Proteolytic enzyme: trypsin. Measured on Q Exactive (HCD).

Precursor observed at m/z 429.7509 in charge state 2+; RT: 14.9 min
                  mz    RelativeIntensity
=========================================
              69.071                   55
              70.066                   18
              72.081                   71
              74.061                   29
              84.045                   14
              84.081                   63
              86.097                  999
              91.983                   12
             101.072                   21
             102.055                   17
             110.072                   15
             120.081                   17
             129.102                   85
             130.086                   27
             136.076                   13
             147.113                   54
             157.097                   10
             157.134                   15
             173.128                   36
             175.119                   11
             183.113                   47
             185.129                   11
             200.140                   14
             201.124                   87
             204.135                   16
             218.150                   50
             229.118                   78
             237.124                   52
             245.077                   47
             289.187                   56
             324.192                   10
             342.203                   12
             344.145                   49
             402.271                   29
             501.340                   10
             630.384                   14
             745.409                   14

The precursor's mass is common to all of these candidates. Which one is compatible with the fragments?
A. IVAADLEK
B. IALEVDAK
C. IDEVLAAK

C
Matches among the b and y ions: 2 for A, 4 for B and 8 for C.

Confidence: 99%
Fragment ions: immonium V = 72.081, immonium E-H2O = 84.045, immonium K-NH3 = 84.081, immonium L/I = 86.097, immonium E = 102.055, y1-H2O = 129.102, y1-NH3 = 130.086, y1 = 147.113, LA-CO internal = 157.134, LA internal = 185.129, y2-H2O = 200.140, a2 = 201.124, y2 = 218.150, b2 = 229.118, DE internal = 245.077, y3 = 289.187, EVL-H2O internal = 324.192, EVL internal = 342.203, DEV internal = 344.145, y4 = 402.271, y5 = 501.340, y6 = 630.384, y7 = 745.409